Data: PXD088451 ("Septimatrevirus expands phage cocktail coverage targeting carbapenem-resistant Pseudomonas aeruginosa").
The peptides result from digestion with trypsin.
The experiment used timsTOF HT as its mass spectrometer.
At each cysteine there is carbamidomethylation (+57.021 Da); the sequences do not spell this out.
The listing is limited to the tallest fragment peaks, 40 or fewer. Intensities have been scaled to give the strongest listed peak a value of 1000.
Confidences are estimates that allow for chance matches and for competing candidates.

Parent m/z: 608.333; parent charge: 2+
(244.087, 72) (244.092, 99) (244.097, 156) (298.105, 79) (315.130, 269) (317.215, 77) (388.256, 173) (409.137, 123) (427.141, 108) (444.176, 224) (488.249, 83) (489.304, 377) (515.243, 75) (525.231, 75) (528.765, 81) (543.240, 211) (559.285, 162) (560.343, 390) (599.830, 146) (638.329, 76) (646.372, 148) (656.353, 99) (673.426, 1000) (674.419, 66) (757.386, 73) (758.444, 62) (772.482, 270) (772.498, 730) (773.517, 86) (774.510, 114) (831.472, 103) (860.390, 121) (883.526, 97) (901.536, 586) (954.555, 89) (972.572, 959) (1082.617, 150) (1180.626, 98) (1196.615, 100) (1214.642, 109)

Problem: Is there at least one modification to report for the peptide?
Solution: Modifications to report: none.

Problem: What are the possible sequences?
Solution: DQAEVLATALGK (99%)

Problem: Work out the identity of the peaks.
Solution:
673.426 → y7
972.572 → y10
772.498 → y8
901.536 → y9
560.343 → y6
489.304 → y5
315.130 → b3
444.176 → b4
543.240 → b5
388.256 → y4
1082.617 → y11-H2O
599.830 → prec-NH3²⁺
427.141 → b4-NH3
244.092 → b2
883.526 → y9-H2O
954.555 → y10-H2O
298.105 → b3-NH3
317.215 → y3
525.231 → b5-H2O
515.243 → a5

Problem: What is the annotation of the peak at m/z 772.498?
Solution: m/z 772.498 is y8: the last 8 residues (VLATALGK), charge 1+.

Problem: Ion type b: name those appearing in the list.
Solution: b2, b3, b4 and b5.

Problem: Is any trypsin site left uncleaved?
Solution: Zero.

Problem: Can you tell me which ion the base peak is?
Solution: What appears at m/z 673.426 is y7, namely the last 7 residues (LATALGK), charge 1+.